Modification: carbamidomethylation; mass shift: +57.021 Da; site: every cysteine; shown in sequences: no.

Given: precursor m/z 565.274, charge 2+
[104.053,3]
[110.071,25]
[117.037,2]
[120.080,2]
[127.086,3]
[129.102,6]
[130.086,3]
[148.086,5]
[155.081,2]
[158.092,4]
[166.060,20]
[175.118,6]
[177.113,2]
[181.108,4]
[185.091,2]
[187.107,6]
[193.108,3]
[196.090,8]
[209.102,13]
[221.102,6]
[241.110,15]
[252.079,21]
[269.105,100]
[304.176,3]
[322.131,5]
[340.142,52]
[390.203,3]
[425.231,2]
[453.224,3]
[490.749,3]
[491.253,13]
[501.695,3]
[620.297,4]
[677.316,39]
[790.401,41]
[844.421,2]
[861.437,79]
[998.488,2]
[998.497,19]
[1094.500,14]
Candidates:
1) MHAIGETASGR (prob. 99%)
Modified residues: none | Calculated mass: 1128.5346 Da | Cleavages seen: 8 of 10 | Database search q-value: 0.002 | Neutral mass: 1128.533 Da
Assigned peaks:
[104.053,3] "imm. M"
[110.071,25] "imm. H"
[117.037,2] "n/a"
[120.080,2] "n/a"
[127.086,3] "n/a"
[129.102,6] "n/a"
[130.086,3] "n/a"
[148.086,5] "n/a"
[155.081,2] "n/a"
[158.092,4] "y1-NH3"
[166.060,20] "n/a"
[175.118,6] "y1"
[177.113,2] "n/a"
[181.108,4] "int. HA-CO"
[185.091,2] "n/a"
[187.107,6] "n/a"
[193.108,3] "n/a"
[196.090,8] "n/a"
[209.102,13] "int. HA"
[221.102,6] "n/a"
[241.110,15] "a2"
[252.079,21] "n/a"
[269.105,100] "b2"
[304.176,3] "n/a"
[322.131,5] "b3-H2O"
[340.142,52] "b3"
[390.203,3] "y4"
[425.231,2] "a4"
[453.224,3] "b4"
[490.749,3] "y10-H2O 2+"
[491.253,13] "y5"
[501.695,3] "n/a"
[620.297,4] "y6"
[677.316,39] "y7"
[790.401,41] "y8"
[844.421,2] "n/a"
[861.437,79] "y9"
[998.488,2] "n/a"
[998.497,19] "y10"
[1094.500,14] "n/a"

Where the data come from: The protease here was trypsin. Instrument of acquisition: Q Exactive. Multiply charged fragments may be listed at their singly charged m/z, since the data were charge-deconvoluted.